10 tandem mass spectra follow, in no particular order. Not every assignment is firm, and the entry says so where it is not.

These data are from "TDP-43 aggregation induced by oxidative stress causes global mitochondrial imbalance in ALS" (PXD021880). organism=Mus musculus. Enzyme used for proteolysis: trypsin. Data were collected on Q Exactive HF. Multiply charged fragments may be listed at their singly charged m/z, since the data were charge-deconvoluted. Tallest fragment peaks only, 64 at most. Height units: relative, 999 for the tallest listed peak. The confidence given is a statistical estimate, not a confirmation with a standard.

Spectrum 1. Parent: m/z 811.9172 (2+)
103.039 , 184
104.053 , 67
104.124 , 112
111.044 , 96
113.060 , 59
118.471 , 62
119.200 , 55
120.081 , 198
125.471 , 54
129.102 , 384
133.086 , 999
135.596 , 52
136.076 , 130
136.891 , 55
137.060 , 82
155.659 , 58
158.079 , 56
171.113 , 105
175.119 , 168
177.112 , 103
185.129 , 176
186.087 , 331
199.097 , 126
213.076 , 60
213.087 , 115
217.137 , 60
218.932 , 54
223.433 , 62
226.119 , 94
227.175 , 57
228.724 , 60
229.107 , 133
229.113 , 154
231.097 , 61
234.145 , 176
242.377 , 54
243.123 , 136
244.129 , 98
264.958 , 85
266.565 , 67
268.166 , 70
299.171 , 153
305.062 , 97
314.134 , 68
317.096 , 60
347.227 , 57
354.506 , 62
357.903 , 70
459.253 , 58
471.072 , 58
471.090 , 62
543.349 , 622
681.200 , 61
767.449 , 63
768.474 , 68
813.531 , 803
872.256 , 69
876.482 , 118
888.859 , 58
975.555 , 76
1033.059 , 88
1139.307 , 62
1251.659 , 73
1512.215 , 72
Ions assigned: 120.081 is imm. F | 129.102 is y1-H2O | 226.119 is b3-H2O | 234.145 is y2 | 244.129 is b3 | 347.227 is y3 | 543.349 is y5 | 876.482 is y8 | 975.555 is y9
Putative IDs:
1. AATETSSVFADPVISK (90%)
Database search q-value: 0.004
Neutral mass: 1621.820 Da

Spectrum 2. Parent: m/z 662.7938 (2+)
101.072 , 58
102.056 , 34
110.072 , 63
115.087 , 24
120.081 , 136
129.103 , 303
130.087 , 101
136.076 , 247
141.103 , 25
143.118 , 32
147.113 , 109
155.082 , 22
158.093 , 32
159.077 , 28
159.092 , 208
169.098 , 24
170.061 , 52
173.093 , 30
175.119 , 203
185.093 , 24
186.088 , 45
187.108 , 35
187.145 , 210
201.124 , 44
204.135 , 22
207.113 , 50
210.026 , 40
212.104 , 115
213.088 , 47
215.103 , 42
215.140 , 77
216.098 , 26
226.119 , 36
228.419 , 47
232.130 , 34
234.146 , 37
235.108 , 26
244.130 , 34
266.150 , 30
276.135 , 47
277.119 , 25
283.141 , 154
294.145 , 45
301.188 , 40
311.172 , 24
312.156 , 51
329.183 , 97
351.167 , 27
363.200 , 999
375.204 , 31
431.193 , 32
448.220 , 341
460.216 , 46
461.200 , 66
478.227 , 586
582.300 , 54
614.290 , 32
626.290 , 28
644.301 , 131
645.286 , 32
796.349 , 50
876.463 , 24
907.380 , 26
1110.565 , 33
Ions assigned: 101.072 is imm. Q | 120.081 is imm. F | 129.103 is y1-H2O | 130.087 is y1-NH3 | 147.113 is y1 | 159.092 is imm. W | 187.108 is a2 | 207.113 is int. FS-CO | 215.103 is b2 | 234.146 is y2 | 235.108 is int. FS | 363.200 is y3-H2O | 478.227 is y4-H2O | 796.349 is y6 | 907.380 is y7-NH3
Putative IDs:
1. VDWQE(+57.02)NDFSK (20%)
2. VDWQEND(+57.02)FSK (20%)
3. none of these (60%)
Neutral mass: 1323.573 Da

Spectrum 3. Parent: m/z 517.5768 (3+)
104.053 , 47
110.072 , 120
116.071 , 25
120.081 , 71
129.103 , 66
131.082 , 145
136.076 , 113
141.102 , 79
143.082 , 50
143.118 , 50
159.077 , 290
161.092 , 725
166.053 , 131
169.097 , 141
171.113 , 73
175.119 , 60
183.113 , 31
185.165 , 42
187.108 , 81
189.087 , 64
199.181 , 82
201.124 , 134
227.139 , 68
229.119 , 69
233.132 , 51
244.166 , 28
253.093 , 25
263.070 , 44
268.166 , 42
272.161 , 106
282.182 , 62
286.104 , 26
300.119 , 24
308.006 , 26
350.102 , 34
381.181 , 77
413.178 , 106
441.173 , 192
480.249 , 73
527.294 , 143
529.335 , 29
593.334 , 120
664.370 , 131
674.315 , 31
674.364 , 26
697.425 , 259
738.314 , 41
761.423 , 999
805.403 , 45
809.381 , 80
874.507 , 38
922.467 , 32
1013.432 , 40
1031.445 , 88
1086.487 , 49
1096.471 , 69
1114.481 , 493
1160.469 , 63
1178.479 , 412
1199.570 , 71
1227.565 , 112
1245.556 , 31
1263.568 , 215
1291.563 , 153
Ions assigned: 104.053 is imm. M | 110.072 is imm. H | 136.076 is imm. Y | 143.082 is y2-H2O | 161.092 is y2 | 189.087 is b2 | 286.104 is b3-H2O | 350.102 is int. SDM(+15.99) | 413.178 is a4 | 441.173 is b4 | 738.314 is int. PKYSDM(+15.99) | 1013.432 is b9-H2O | 1031.445 is b9 | 1114.481 is b10-CH4SO | 1160.469 is b10-H2O | 1178.479 is b10 | 1227.565 is b11-CH4SO | 1263.568 is a11 | 1291.563 is b11
Putative IDs:
1. STDHPKYSDM(+15.99)IVAA (85%)
2. none of these (15%)
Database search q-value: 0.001
Neutral mass: 1549.709 Da

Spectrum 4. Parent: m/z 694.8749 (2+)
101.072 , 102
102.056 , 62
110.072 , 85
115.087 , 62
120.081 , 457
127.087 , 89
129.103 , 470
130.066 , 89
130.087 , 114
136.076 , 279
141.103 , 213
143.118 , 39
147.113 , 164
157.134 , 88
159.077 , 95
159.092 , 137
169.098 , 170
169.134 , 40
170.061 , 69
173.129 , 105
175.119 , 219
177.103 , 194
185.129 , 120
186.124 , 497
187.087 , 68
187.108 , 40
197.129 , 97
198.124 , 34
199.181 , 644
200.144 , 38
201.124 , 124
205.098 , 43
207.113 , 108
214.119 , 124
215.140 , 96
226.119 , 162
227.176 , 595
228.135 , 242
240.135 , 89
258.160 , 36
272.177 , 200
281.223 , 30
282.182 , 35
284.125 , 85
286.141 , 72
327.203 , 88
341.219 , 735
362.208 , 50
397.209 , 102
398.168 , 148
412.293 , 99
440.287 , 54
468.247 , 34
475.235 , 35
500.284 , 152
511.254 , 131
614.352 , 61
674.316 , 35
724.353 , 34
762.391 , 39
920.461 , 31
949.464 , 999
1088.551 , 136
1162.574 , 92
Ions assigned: 101.072 is imm. Q | 102.056 is imm. E | 129.103 is y1-H2O | 130.087 is y1-NH3 | 136.076 is imm. Y | 147.113 is y1 | 199.181 is a2 | 227.176 is b2 | 327.203 is int. LNV | 341.219 is b3 | 398.168 is int. PQD(+57.02) | 412.293 is a4 | 440.287 is b4 | 475.235 is y7²⁺ | 511.254 is int. PQD(+57.02)L | 674.316 is int. PQD(+57.02)LY | 724.353 is y5 | 949.464 is y7 | 1162.574 is y9
Putative IDs:
1. ILNVPQD(+57.02)LYEK (30%)
2. ILNVPQDLYE(+57.02)K (25%)
3. none of these (45%)
Neutral mass: 1387.735 Da

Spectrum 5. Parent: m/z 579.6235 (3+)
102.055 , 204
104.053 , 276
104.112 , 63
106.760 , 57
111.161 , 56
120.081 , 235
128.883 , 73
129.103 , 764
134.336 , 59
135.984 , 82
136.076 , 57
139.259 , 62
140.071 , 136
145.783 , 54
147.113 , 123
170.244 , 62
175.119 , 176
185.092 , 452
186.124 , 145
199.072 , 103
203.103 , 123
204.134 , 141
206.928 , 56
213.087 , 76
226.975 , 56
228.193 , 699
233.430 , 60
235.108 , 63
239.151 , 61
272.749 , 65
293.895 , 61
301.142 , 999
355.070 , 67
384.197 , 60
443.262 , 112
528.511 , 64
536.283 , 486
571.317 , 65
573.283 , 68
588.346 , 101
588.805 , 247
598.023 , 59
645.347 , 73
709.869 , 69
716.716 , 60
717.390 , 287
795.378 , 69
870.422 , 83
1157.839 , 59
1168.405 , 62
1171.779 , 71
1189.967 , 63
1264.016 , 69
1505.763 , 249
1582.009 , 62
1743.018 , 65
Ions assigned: 102.055 is a1 | 104.053 is imm. M | 129.103 is y1-H2O | 147.113 is y1 | 186.124 is y2-H2O | 203.103 is a2 | 204.134 is y2 | 213.087 is b2-H2O | 443.262 is y4-NH3 | 571.317 is y5-NH3 | 573.283 is parent-H2O³⁺ | 588.346 is y5 | 588.805 is y10²⁺ | 645.347 is y11²⁺ | 709.869 is y12²⁺ | 717.390 is y6 | 795.378 is b14²⁺ | 870.422 is b8-H2O | 1505.763 is y13
Putative IDs:
1. ETSELKEAMEQQKGK as its M+1 isotope (99%)
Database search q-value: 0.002
Neutral mass: 1735.849 Da (M+1 peak)

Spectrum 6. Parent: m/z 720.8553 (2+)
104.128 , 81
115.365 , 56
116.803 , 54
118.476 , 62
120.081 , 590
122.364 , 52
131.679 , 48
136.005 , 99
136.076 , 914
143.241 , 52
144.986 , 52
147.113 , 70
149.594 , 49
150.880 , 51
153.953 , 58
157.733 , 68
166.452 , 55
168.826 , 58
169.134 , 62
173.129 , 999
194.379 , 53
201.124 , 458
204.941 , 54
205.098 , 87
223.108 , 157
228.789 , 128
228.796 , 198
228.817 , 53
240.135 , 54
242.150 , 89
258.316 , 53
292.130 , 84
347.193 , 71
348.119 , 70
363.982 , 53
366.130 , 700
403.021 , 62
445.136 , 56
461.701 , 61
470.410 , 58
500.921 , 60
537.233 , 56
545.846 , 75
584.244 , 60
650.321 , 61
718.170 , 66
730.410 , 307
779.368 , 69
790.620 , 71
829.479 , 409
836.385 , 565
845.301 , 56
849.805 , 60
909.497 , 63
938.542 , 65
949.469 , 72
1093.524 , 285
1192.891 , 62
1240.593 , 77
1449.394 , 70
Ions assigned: 120.081 is imm. F | 147.113 is y1 | 173.129 is a2 | 201.124 is b2 | 292.130 is int. FGS | 537.233 is y4 | 650.321 is y5 | 779.368 is y6 | 836.385 is y7 | 949.469 is y8 | 1093.524 is y10 | 1240.593 is y11
Putative IDs:
1. SLFGSIGEIE(+14.02)SC(+57.02)K (85%)
2. none of these (15%)
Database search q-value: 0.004
Neutral mass: 1439.696 Da

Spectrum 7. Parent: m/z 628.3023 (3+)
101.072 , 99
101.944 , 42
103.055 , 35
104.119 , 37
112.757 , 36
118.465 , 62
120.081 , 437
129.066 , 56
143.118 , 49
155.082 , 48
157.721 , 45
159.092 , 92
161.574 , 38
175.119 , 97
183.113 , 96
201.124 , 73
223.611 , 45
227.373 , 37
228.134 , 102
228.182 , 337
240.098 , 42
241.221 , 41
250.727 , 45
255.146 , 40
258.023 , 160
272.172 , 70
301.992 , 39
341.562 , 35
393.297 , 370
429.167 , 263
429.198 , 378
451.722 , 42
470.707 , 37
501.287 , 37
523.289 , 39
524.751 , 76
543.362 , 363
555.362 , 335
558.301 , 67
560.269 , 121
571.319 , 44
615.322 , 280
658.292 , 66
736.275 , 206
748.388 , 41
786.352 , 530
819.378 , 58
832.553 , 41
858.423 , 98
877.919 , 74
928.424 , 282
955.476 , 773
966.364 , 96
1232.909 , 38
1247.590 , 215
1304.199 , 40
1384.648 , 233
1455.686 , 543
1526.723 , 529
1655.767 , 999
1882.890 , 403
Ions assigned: nothing assigned
Putative IDs: not identified
Neutral mass: 1881.885 Da

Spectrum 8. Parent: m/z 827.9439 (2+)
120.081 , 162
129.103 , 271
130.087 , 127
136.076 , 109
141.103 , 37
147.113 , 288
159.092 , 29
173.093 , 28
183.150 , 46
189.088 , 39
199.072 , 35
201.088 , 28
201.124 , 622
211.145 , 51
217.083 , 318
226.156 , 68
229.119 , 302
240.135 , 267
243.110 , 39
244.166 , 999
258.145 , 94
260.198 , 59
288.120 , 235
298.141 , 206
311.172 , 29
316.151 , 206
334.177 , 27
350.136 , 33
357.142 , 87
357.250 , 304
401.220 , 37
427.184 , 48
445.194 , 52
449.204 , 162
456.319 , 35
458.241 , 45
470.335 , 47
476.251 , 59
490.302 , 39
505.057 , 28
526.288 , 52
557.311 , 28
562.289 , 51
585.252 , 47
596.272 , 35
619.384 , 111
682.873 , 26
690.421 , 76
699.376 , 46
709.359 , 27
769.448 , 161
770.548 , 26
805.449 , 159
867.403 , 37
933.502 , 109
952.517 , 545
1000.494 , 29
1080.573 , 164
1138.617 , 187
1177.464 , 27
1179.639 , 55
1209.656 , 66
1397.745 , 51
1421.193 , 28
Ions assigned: 120.081 is imm. F | 129.103 is y1-H2O | 130.087 is y1-NH3 | 147.113 is y1 | 240.135 is b3-H2O | 258.145 is b3 | 298.141 is int. DSI-H2O | 316.151 is int. DSI | 350.136 is int. FDS | 449.204 is int. VFDS | 458.241 is b5-H2O | 476.251 is b5 | 490.302 is y4 | 557.311 is b6-H2O | 699.376 is y12²⁺ | 933.502 is y8 | 1080.573 is y9 | 1179.639 is y10 | 1397.745 is y12
Putative IDs:
1. GSIFAVFDSIQSAK(+57.02)K (35%)
2. none of these (65%)
Neutral mass: 1653.873 Da

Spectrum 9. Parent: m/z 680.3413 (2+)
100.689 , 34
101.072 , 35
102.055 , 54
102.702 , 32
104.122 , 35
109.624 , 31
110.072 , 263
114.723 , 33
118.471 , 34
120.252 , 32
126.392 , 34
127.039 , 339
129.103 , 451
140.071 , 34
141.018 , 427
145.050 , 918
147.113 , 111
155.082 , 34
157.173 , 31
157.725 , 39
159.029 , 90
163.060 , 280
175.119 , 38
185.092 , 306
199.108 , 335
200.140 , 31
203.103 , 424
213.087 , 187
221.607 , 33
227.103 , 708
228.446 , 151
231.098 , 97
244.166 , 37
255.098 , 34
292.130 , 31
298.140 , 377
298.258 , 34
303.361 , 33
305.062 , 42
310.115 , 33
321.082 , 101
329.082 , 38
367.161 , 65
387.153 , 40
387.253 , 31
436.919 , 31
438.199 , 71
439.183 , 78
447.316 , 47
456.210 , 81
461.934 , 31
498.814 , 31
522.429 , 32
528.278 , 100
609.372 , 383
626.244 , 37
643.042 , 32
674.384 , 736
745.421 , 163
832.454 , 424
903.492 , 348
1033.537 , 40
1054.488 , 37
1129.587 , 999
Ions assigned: 102.055 is a1 | 129.103 is y1-H2O | 147.113 is y1 | 203.103 is a2 | 213.087 is b2-H2O | 231.098 is b2 | 298.140 is int. PEA | 439.183 is b4-H2O | 456.210 is int. PEASA | 528.278 is int. PGTSGK | 674.384 is y7 | 745.421 is y8 | 832.454 is y9 | 903.492 is y10 | 1129.587 is y12
Putative IDs:
1. ETPEASAPGTSGKK (90%)
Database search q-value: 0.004
Neutral mass: 1358.668 Da

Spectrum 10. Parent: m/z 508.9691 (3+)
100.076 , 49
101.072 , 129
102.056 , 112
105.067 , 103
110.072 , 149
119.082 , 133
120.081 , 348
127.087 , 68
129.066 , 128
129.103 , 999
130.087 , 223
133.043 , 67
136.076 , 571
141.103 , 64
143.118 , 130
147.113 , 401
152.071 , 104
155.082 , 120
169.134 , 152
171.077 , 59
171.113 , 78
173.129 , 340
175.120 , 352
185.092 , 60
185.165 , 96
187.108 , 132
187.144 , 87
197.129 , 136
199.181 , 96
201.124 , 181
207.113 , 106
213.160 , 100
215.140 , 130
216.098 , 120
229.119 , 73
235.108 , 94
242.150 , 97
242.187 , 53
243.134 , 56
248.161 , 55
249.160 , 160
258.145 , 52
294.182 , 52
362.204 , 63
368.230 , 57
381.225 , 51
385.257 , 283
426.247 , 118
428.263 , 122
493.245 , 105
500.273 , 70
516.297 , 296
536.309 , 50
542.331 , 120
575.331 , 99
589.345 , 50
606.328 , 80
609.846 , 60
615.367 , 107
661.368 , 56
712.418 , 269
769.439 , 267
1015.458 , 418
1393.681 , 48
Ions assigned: 101.072 is imm. Q | 175.120 is y1 | 242.187 is b2 | 368.230 is y3-NH3 | 385.257 is y3 | 516.297 is y4 | 542.331 is b5 | 615.367 is y5 | 712.418 is y6 | 769.439 is y7
Putative IDs:
1. KLATQLTGPVMPIR (99%)
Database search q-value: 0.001
Neutral mass: 1523.885 Da